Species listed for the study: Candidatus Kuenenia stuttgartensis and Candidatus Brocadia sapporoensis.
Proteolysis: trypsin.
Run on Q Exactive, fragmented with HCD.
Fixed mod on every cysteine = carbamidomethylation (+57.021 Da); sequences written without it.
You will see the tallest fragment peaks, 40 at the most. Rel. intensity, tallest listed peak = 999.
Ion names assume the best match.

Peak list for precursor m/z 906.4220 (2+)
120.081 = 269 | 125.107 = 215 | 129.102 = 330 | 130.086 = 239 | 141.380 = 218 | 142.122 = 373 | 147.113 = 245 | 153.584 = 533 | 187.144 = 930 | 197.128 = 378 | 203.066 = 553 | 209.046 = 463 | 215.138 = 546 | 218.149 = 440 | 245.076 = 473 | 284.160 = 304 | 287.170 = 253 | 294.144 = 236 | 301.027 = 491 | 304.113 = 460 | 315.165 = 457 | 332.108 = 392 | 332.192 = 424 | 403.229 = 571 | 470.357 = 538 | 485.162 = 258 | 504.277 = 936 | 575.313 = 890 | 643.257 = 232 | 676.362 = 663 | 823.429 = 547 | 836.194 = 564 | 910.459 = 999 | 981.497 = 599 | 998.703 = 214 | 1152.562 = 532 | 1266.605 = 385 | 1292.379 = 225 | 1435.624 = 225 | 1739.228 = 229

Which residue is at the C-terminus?
K (lysine).

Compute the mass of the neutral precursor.
Result 1810.829 Da; calc: (m/z − 1.00728) × 2.

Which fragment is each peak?
y1 +K at 147.113, y2 +A at 218.149, y3 +N at 332.192, y4 +A at 403.229, y5 +T at 504.277, y6 +A at 575.313, y7 +T at 676.362, y8 +F at 823.429, y9 +S at 910.459, y10 +A at 981.497, y12 +GN at 1152.562, y13 +N at 1266.605, b2 +LT at 215.138, y1-18 at 129.102, y1-17 at 130.086, y3-17 at 315.165, b2-18 at 197.128, b3-18 at 284.160, b6-17 at 643.257, a2 at 187.144, internal SD at 203.066, internal DE at 245.076, internal TSD at 304.113, internal SDE at 332.108, F immonium at 120.081

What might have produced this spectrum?
LTSDENGNASFTATANAK
Chance of being right: 99%